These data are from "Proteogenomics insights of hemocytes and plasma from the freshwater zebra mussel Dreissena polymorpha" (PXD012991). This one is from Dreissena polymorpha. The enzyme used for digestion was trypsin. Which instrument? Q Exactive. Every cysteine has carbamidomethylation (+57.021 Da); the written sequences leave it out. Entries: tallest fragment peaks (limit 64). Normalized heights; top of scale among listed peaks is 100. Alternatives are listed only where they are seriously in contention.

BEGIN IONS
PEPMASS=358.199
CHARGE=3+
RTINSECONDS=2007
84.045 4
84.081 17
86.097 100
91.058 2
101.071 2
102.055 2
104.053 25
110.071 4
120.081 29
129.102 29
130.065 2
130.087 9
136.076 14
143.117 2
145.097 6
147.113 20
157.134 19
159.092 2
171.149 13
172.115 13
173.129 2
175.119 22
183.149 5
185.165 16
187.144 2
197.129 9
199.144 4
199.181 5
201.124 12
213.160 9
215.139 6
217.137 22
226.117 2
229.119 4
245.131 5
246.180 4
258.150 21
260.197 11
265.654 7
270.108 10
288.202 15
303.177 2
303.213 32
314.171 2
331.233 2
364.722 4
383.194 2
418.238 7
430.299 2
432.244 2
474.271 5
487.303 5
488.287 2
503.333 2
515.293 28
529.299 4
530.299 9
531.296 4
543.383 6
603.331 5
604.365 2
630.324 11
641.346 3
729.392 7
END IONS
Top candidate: MLVVDPDKR
Confidence in the match: 0.99
Mods: none
Calculated mass: 1071.5747 Da
Explained intensity: 52%
Measured neutral mass: 1071.575 Da
Stretches of unproven order: M1-L2
Peak annotations: 175.119 y1, 303.213 y2, 418.238 y3, 515.293 y4, 258.150 y4^2+, 630.324 y5, 729.392 y6, 245.131 b2, 217.137 a2, 171.149 int. VV-CO, 185.165 int. LV-CO, 199.144 int. VV, 213.160 int. LV, 314.171 int. VVD, 84.081 immonium K-NH3, 86.097 immonium L/I, 104.053 immonium M